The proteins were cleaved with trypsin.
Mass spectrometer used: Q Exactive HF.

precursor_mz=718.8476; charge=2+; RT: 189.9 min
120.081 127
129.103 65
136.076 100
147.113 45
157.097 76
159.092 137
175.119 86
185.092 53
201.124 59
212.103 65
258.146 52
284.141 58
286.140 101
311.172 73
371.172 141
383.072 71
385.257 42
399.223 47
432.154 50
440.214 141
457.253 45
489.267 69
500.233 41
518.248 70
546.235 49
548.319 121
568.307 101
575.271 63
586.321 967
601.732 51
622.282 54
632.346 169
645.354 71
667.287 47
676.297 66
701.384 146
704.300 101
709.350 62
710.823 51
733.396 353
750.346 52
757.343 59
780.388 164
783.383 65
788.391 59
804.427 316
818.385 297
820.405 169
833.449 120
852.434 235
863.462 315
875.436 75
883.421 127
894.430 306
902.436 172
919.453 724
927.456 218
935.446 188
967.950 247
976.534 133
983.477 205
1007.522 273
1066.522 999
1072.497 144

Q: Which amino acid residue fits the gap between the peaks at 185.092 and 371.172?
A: The observed gap, 186.080, agrees with the residue mass of tryptophan (W), 186.079.

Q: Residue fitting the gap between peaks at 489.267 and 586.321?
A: Observed difference: 97.054. Matching residue: proline (P). Residue mass: 97.053.

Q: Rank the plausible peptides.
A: SPWFDAFPNVEK [0.99]

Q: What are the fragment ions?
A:
imm(F)	120.08
y1-H2O	129.10
y1	147.11
a2	157.10
imm(W)	159.09
b2	185.09
int PN	212.10
y2-H2O	258.15
int PW	284.14
int PNV	311.17
b3	371.17
int PNVE	440.21
y4	489.27
b4-H2O	500.23
int PWFD	546.24
y5-H2O	568.31
y5	586.32
b6	704.30
y6	733.40
y7	804.43
y8	919.45
y9	1066.52

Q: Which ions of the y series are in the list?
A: y1, y4, y5, y6, y7, y8 and y9.